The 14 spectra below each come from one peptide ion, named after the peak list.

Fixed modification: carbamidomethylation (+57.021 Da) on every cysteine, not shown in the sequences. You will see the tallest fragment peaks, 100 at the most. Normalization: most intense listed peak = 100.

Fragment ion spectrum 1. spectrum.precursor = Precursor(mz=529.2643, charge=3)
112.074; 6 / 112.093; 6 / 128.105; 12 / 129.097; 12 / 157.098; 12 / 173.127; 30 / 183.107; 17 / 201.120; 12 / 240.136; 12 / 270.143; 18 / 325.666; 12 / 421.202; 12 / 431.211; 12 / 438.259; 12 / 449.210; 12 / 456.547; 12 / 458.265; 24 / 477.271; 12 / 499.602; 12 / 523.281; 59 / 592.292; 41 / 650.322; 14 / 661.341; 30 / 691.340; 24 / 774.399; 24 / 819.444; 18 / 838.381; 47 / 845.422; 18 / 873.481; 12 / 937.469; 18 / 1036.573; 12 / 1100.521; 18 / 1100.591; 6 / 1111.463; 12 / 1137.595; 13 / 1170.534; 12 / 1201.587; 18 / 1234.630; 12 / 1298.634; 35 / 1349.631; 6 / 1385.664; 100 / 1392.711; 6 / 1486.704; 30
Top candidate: VTSPTYVM[+15.9949]VDDSKK (prob. 99%)
Explained peaks:
* 173.127 = a2
* 201.120 = b2
* 270.143 = b3-18
* 477.271 = y4
* 592.292 = y5
* 774.399 = y7-64
* 838.381 = y7
* 937.469 = y8
* 1100.521 = y9
* 1201.587 = y10
* 1234.630 = y11-64
* 1298.634 = y11
* 1385.664 = y12
* 1486.704 = y13

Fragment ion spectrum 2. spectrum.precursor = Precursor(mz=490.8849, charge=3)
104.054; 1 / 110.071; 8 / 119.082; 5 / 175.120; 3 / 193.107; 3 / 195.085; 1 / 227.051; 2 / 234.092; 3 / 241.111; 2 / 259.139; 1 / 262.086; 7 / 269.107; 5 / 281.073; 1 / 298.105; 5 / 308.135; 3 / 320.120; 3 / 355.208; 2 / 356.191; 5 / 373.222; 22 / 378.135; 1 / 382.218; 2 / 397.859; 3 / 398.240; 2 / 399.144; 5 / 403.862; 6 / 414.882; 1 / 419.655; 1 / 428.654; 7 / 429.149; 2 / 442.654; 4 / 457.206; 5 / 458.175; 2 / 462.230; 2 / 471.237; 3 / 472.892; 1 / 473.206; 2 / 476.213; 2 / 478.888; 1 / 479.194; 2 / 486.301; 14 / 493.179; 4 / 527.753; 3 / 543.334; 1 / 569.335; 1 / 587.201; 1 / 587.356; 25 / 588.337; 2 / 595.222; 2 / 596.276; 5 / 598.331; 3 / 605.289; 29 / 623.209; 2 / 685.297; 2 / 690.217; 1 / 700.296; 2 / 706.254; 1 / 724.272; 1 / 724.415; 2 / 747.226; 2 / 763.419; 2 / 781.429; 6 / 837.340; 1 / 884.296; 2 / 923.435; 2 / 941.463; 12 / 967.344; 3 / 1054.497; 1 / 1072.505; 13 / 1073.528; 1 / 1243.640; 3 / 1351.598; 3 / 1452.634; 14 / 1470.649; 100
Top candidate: TCHMCGHTLPTR (prob. 99%)
Explained peaks:
* 104.054 = immonium M
* 110.071 = immonium H
* 175.120 = y1
* 234.092 = a2
* 241.111 = internal-HM-28
* 259.139 = y2-17
* 262.086 = b2
* 269.107 = internal-HM
* 355.208 = y3-18
* 356.191 = y3-17
* 373.222 = y3
* 382.218 = y7-18(2+)
* 399.144 = b3
* 403.862 = y10(3+)
* 442.654 = b7(2+)
* 457.206 = y11(3+)
* 462.230 = y8-18(2+)
* 471.237 = y8(2+)
* 486.301 = y4
* 493.179 = b8(2+)
* 527.753 = y9-18(2+)
* 569.335 = y5-18
* 587.356 = y5
* 596.276 = y10-18(2+)
* 605.289 = y10(2+)
* 685.297 = y11(2+)
* 690.217 = b5
* 724.415 = y6
* 747.226 = b6
* 763.419 = y7-18
* 781.429 = y7
* 884.296 = b7
* 923.435 = y8-18
* 941.463 = y8
* 967.344 = b8-18
* 1054.497 = y9-18
* 1072.505 = y9
* 1351.598 = y11-18
* 1470.649 = precursor

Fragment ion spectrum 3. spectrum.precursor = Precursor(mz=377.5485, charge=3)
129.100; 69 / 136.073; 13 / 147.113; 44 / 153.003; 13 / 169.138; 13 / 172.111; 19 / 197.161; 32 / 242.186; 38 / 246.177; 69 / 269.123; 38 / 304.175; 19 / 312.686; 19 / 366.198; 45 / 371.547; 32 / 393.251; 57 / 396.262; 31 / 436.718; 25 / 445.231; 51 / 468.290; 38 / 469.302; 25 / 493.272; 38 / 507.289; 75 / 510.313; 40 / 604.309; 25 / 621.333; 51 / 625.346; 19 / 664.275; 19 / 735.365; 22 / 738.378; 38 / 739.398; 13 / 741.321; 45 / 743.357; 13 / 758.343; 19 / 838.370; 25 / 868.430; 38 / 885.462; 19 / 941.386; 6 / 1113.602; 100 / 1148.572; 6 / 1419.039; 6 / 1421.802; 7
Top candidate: KIPGNNNFVK (prob. 99%)
Explained peaks:
* 147.113 = y1
* 242.186 = b2
* 246.177 = y2
* 269.123 = internal-PGN
* 371.547 = precursor-18(3+)
* 393.251 = y3
* 396.262 = b4
* 436.718 = y8-17(2+)
* 445.231 = y8(2+)
* 493.272 = b5-17
* 507.289 = y4
* 510.313 = b5
* 604.309 = y5-17
* 621.333 = y5
* 735.365 = y6
* 738.378 = b7
* 868.430 = b8-17
* 885.462 = b8

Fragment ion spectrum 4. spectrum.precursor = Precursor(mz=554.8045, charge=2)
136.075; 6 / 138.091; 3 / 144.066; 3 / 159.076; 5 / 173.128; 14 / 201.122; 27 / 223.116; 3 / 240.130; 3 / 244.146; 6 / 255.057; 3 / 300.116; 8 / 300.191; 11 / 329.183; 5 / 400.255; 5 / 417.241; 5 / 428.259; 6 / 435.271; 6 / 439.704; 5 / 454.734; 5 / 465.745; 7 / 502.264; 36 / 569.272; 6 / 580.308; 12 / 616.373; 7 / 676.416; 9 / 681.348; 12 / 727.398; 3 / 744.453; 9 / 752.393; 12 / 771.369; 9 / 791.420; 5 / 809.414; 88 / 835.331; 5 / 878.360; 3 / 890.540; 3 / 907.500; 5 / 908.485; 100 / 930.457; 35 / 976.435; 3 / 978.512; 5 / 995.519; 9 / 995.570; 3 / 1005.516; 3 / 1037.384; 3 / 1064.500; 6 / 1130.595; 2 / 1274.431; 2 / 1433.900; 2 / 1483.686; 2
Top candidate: SLVGATYIER (prob. 99%)
Explained peaks:
* 136.075 = immonium Y
* 173.128 = a2
* 201.122 = b2
* 300.191 = b3
* 329.183 = internal-VGAT
* 417.241 = y3
* 580.308 = y4
* 681.348 = y5
* 752.393 = y6
* 809.414 = y7
* 908.485 = y8

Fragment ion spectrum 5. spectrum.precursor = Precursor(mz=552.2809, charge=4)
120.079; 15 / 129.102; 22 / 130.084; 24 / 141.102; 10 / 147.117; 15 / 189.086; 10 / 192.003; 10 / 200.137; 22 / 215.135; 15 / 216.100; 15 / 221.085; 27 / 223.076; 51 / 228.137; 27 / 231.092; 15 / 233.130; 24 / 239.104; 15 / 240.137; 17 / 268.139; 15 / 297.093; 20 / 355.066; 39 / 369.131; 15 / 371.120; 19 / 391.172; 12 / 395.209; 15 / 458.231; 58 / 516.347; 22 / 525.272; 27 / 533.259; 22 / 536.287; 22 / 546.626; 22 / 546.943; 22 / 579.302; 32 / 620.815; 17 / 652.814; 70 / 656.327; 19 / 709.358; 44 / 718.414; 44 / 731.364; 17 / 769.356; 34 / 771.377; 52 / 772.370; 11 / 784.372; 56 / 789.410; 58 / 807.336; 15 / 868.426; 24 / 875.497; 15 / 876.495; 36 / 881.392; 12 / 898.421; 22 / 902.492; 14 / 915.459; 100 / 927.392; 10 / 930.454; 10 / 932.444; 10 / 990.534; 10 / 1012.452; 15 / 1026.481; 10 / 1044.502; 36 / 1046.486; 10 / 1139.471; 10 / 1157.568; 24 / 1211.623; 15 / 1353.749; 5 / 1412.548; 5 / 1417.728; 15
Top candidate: KKNTSTELM[+15.9949]IEPERPSSDK (prob. 90%)
Explained peaks:
* 129.102 = b2(2+)
* 130.084 = y1-17
* 189.086 = internal-TS
* 216.100 = internal-NT
* 228.137 = b4-17(2+)
* 395.209 = b7(2+)
* 458.231 = y8(2+)
* 525.272 = b9(2+)
* 533.259 = y5
* 536.287 = precursor-64(4+)
* 579.302 = y10(2+)
* 620.815 = y11-64(2+)
* 652.814 = y11(2+)
* 709.358 = y12(2+)
* 789.410 = b7
* 898.421 = y8-17
* 902.492 = b8
* 915.459 = y8
* 1026.481 = y9-18
* 1044.502 = y9
* 1157.568 = y10

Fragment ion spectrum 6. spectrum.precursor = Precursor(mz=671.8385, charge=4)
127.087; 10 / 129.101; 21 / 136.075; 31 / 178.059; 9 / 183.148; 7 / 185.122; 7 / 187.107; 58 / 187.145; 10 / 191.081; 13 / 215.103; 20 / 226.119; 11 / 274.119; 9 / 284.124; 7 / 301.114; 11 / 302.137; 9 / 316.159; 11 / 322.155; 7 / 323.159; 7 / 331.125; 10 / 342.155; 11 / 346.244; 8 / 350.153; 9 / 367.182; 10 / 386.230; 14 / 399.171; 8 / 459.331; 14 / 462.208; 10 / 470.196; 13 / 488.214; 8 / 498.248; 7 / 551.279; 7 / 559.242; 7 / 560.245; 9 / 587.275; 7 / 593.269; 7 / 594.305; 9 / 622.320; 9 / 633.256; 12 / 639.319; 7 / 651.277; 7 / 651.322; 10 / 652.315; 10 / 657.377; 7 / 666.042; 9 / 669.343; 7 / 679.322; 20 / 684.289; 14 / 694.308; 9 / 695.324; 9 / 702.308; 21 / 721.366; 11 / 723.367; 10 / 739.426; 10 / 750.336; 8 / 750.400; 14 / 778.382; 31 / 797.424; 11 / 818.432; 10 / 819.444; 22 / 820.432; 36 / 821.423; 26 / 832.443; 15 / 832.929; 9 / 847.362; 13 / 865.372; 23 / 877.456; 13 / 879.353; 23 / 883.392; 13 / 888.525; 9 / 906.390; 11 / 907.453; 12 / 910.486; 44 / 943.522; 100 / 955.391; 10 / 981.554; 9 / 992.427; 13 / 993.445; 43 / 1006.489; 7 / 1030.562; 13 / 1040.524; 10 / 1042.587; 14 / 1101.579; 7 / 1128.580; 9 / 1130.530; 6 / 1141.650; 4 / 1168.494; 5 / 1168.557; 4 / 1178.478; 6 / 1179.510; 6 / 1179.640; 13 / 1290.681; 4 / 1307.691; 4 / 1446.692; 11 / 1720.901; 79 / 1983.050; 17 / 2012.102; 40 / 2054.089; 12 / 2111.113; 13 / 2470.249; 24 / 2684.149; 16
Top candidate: DVSGAGSGAYVGGEGIQHVPQGSDLAKK (prob. 99%)
Explained peaks:
* 129.101 = y1-18
* 136.075 = immonium Y
* 187.107 = a2
* 215.103 = b2
* 284.124 = b3-18
* 301.114 = internal-GGEG
* 302.137 = b3
* 346.244 = y3
* 459.331 = y4
* 684.289 = b9-18
* 702.308 = b9
* 832.443 = y16(2+)
* 847.362 = b10-18
* 865.372 = b10
* 910.486 = y18(2+)
* 943.522 = y9
* 1042.587 = y10
* 1179.640 = y11
* 1290.681 = y12-17
* 1307.691 = y12
* 1720.901 = y17
* 1983.050 = y19
* 2054.089 = y20
* 2111.113 = y21
* 2470.249 = y26

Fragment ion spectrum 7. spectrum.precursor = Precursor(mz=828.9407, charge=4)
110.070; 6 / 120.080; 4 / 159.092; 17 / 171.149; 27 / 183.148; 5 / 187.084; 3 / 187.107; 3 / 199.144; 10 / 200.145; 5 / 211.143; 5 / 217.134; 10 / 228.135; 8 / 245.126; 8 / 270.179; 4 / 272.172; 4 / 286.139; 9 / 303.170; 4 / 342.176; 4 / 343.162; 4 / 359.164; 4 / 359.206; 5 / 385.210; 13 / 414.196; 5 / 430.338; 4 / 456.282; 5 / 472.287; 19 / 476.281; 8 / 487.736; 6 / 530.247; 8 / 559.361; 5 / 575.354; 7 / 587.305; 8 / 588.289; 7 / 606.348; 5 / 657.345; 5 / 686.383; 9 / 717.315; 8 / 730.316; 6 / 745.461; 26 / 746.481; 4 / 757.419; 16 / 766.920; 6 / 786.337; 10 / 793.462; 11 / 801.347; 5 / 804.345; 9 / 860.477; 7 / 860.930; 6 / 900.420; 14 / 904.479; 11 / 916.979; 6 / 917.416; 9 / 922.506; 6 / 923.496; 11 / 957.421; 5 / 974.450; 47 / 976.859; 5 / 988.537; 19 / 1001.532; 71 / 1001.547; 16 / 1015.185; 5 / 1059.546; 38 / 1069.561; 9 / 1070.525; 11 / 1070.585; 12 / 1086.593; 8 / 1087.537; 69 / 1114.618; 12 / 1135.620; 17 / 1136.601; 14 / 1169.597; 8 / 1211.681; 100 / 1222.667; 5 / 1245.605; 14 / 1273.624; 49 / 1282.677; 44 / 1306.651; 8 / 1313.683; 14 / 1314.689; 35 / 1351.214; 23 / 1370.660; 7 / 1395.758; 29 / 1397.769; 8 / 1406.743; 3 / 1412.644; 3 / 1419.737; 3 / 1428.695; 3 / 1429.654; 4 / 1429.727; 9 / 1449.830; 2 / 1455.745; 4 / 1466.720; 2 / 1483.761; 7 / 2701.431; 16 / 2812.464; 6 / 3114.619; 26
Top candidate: VVADVQPCSGKAEAVGLVHLFFQDGLVTVTR (prob. 99%)
Explained peaks:
* 110.070 = immonium H
* 120.080 = immonium F
* 171.149 = a2
* 199.144 = b2
* 228.135 = internal-AVG
* 270.179 = b3
* 286.139 = internal-VAD
* 343.162 = internal-DVQ
* 385.210 = b4
* 414.196 = internal-ADVQ
* 476.281 = y4
* 575.354 = y5
* 745.461 = y7
* 766.920 = y13(2+)
* 860.477 = y8
* 976.859 = y27(3+)
* 988.537 = y9
* 1015.185 = y28(3+)
* 1086.593 = y20(2+)
* 1135.620 = y10
* 1222.667 = y23(2+)
* 1282.677 = y11
* 1351.214 = y25(2+)
* 1395.758 = y12
* 1406.743 = y26-17(2+)
* 1455.745 = y27-18(2+)
* 2701.431 = y25
* 2812.464 = y26-17
* 3114.619 = y29

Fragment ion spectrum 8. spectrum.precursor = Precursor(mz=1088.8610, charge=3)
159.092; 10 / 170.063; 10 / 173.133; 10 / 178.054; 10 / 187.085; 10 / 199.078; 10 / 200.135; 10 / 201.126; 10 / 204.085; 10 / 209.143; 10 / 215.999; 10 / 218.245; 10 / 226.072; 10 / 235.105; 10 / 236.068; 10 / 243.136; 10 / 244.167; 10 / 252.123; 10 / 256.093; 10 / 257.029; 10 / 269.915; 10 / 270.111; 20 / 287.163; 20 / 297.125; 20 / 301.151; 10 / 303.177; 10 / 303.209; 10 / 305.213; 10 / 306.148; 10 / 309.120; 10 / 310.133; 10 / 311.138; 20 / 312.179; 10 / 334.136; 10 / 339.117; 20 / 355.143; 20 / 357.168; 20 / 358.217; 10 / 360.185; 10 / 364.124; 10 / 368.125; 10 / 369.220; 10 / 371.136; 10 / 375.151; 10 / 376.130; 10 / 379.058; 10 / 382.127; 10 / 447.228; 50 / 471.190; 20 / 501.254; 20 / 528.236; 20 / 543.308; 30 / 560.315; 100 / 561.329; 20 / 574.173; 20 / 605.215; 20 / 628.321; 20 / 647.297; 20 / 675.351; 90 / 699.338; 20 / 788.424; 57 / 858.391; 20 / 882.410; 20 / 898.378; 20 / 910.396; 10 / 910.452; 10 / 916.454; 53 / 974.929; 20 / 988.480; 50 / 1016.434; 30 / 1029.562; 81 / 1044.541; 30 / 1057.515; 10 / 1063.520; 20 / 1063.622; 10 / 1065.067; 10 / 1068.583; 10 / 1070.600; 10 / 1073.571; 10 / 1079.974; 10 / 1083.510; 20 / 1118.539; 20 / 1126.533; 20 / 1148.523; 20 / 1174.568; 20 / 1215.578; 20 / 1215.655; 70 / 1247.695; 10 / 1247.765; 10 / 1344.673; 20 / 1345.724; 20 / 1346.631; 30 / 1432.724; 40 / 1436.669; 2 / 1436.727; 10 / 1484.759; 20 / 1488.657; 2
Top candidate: LDNQGKFNAWTAQSNSASEWLQIDLGSQR (prob. 90%)
Explained peaks:
* 159.092 = immonium W
* 201.126 = a2
* 301.151 = internal-TAQ
* 303.177 = y2
* 375.151 = internal-SASE
* 447.228 = y4
* 528.236 = b5
* 560.315 = y5
* 675.351 = y6
* 788.424 = y7
* 988.480 = b9
* 1029.562 = y9
* 1174.568 = b10
* 1215.655 = y10
* 1344.673 = y11
* 1346.631 = b12
* 1484.759 = y13-18

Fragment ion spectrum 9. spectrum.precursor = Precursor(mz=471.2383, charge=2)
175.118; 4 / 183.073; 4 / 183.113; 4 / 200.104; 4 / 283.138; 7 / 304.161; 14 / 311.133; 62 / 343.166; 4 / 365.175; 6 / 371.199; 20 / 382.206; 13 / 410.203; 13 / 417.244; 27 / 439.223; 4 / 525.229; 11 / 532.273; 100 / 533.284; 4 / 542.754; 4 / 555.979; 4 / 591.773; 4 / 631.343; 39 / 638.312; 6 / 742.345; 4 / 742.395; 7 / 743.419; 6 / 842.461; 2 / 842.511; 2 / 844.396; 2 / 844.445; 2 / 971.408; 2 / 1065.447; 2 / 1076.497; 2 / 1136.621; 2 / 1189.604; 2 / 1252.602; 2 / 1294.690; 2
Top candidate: [-17.0265]-QAQVDLER (prob. 99%)
Explained peaks:
* 175.118 = y1
* 183.073 = b2
* 200.104 = internal-AQ
* 283.138 = a3
* 304.161 = y2
* 311.133 = b3
* 371.199 = y6-18(2+)
* 382.206 = a4
* 410.203 = b4
* 417.244 = y3
* 525.229 = b5
* 532.273 = y4
* 631.343 = y5
* 638.312 = b6

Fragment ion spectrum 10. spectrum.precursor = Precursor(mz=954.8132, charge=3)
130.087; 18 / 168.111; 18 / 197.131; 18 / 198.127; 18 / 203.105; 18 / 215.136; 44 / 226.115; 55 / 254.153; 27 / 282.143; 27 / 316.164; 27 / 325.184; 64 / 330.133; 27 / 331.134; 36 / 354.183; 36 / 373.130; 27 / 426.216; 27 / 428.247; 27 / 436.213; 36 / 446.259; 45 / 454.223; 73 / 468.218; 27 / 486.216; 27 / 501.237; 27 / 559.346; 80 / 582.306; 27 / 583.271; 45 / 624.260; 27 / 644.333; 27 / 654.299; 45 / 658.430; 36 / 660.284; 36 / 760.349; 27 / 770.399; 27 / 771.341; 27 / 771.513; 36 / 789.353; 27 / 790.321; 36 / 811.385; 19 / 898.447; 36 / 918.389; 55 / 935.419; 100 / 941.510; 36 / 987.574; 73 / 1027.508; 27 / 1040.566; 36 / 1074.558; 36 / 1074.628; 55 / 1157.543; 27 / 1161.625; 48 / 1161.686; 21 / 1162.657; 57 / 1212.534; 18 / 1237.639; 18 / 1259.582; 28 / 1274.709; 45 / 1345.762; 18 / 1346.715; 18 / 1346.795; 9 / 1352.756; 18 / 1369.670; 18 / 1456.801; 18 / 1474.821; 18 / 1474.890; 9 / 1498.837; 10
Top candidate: EISNSEFQPQVEEALSSSELVLEAVK (prob. 90%)
Explained peaks:
* 130.087 = y1-17
* 215.136 = a2
* 330.133 = internal-EEA
* 428.247 = y4-18
* 446.259 = y4
* 486.216 = internal-QVEE
* 559.346 = y5
* 583.271 = internal-PQVEE
* 660.284 = b6
* 789.353 = b7-18
* 790.321 = b7-17
* 918.389 = b8-17
* 935.419 = b8
* 987.574 = y9
* 1161.625 = y11
* 1259.582 = b11
* 1274.709 = y12
* 1345.762 = y13
* 1456.801 = y14-18
* 1474.821 = y14

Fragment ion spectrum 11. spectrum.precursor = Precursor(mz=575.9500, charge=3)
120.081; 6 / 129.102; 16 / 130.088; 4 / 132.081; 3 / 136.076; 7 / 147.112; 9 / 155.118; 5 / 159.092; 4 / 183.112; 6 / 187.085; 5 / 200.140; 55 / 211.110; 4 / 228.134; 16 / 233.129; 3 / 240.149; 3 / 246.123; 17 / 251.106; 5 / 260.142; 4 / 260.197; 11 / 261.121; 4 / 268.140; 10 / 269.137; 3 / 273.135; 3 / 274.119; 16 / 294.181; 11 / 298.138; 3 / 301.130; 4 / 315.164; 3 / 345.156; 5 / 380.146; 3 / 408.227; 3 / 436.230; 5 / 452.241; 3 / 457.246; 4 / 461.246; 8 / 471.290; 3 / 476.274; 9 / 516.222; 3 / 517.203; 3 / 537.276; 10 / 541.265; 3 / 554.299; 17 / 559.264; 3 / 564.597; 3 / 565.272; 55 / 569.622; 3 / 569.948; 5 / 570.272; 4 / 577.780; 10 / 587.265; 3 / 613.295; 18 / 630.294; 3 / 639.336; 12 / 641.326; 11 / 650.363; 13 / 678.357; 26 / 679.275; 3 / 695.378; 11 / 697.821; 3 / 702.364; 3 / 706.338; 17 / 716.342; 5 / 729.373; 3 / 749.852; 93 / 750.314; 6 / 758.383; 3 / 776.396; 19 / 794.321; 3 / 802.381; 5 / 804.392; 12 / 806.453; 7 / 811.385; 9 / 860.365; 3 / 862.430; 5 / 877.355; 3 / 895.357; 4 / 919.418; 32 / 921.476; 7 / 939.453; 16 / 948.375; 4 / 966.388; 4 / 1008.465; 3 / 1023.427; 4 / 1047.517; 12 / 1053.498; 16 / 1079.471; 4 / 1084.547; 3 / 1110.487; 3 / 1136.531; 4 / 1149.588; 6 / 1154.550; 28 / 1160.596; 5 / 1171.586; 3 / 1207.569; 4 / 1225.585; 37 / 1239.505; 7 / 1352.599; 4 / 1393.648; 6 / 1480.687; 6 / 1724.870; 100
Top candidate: NISWATNYHYSEIK (prob. 90%)
Explained peaks:
* 129.102 = y1-18
* 130.088 = y1-17
* 136.076 = immonium Y
* 147.112 = y1
* 159.092 = immonium W
* 200.140 = a2
* 211.110 = b2-17
* 228.134 = b2
* 246.123 = internal-SW-28
* 260.197 = y2
* 273.135 = internal-YH-28
* 274.119 = internal-SW
* 298.138 = b3-17
* 301.130 = internal-YH
* 315.164 = b3
* 345.156 = internal-SWA
* 380.146 = internal-YSE
* 476.274 = y4
* 516.222 = internal-TNYH
* 517.203 = internal-HYSE
* 569.948 = precursor-18(3+)
* 570.272 = precursor-17(3+)
* 577.780 = y9(2+)
* 613.295 = y10(2+)
* 639.336 = y5
* 697.821 = y11-17(2+)
* 706.338 = y11(2+)
* 749.852 = y12(2+)
* 758.383 = y6-18
* 776.396 = y6
* 939.453 = y7
* 1053.498 = y8
* 1136.531 = y9-18
* 1154.550 = y9
* 1207.569 = y10-18
* 1225.585 = y10
* 1393.648 = y11-18
* 1480.687 = y12-18

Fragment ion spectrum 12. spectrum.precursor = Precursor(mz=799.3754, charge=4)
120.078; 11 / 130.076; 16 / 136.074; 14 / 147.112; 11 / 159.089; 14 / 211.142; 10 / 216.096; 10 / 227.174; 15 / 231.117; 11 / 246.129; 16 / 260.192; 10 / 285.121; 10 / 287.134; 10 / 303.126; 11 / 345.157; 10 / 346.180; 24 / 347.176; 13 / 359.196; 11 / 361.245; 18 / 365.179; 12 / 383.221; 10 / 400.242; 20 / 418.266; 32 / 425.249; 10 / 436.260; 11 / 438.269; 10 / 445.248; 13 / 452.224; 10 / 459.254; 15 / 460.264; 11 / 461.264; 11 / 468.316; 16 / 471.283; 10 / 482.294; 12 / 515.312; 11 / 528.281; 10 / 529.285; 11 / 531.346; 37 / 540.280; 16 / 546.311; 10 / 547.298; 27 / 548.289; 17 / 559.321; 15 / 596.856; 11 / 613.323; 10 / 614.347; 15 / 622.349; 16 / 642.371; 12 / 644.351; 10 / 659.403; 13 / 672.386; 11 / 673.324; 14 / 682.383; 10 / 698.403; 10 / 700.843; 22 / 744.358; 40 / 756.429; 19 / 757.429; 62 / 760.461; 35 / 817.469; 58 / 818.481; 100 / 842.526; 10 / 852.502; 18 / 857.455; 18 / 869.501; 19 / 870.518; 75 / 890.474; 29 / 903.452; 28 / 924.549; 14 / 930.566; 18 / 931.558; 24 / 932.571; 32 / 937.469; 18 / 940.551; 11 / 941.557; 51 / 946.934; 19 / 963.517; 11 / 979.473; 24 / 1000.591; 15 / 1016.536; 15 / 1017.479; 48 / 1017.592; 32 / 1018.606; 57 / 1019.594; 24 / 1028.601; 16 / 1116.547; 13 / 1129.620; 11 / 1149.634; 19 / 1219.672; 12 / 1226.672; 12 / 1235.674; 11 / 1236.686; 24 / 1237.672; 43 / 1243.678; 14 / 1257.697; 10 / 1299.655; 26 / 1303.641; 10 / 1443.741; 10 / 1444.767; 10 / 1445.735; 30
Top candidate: KLHEGGLSDYEGYSLENWVCLAYFESK (prob. 90%)
Explained peaks:
* 120.078 = immonium F
* 136.074 = immonium Y
* 147.112 = y1
* 159.089 = immonium W
* 547.298 = b5-18
* 548.289 = b5-17
* 673.324 = y5
* 744.358 = y6
* 857.455 = y7
* 937.469 = b9
* 946.934 = b17(2+)
* 1017.479 = y8
* 1116.547 = y9

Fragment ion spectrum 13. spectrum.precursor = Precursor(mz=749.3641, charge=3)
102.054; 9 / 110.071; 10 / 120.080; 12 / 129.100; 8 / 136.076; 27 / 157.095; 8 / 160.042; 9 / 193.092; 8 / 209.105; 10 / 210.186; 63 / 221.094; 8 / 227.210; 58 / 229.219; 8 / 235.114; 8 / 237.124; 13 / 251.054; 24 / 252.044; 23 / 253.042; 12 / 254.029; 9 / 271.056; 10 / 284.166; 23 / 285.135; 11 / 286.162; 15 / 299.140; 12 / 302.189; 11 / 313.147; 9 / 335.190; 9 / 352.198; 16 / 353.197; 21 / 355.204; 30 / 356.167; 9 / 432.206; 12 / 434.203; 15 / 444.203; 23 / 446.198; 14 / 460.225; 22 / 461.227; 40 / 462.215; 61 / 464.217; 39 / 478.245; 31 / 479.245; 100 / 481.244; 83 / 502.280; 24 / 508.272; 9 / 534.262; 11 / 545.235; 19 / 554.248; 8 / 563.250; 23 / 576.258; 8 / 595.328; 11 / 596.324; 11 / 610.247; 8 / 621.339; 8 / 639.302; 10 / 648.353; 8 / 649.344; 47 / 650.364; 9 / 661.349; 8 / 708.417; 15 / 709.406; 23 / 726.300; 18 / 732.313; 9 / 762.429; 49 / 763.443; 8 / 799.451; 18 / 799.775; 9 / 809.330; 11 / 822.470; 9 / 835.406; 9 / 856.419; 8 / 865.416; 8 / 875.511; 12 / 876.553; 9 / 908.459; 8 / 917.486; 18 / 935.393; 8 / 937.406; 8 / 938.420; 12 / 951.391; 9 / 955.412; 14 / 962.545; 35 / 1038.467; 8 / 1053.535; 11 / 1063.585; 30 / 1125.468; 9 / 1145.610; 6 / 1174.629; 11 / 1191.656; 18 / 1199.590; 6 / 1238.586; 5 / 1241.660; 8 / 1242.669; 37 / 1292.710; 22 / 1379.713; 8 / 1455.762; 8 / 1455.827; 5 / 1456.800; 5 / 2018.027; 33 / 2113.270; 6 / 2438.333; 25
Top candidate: [+42.0106]-GEPSGGYTYTQTSILFFHAK (prob. 99%)
Explained peaks:
* 102.054 = immonium E
* 110.071 = immonium H
* 120.080 = immonium F
* 136.076 = immonium Y
* 355.204 = y3
* 432.206 = internal-FFH
* 502.280 = y4
* 563.250 = internal-PSGGYT
* 596.324 = y10(2+)
* 649.344 = y5
* 762.429 = y6
* 875.511 = y7
* 908.459 = y16-18(2+)
* 962.545 = y8
* 1063.585 = y9
* 1174.629 = y10-17
* 1191.656 = y10
* 1292.710 = y11
* 1455.762 = y12
* 2018.027 = y18

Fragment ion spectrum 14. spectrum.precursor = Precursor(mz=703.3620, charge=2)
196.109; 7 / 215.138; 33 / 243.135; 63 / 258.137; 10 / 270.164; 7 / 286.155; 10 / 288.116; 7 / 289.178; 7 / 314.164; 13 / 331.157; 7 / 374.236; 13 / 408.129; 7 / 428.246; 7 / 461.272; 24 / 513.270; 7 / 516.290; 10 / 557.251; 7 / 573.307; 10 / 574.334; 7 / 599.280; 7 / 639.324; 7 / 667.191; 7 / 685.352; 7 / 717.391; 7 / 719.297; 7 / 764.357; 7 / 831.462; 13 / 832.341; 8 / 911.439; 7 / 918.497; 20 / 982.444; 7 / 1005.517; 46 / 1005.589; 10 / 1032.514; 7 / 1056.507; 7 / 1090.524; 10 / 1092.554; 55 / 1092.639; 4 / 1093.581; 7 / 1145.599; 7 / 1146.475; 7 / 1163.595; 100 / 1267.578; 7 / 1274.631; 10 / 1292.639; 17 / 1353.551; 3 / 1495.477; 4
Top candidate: IEASSSEQISNLK (prob. 99%)
Explained peaks:
* 215.138 = a2
* 243.135 = b2
* 374.236 = y3
* 461.272 = y4
* 557.251 = b6-18
* 831.462 = y7
* 918.497 = y8
* 1005.517 = y9
* 1092.554 = y10
* 1145.599 = y11-18
* 1163.595 = y11
* 1274.631 = y12-18
* 1292.639 = y12

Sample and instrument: Taxon: Sus scrofa domesticus. Enzymatic digestion was performed using trypsin. The spectra were recorded on TripleTOF 5600.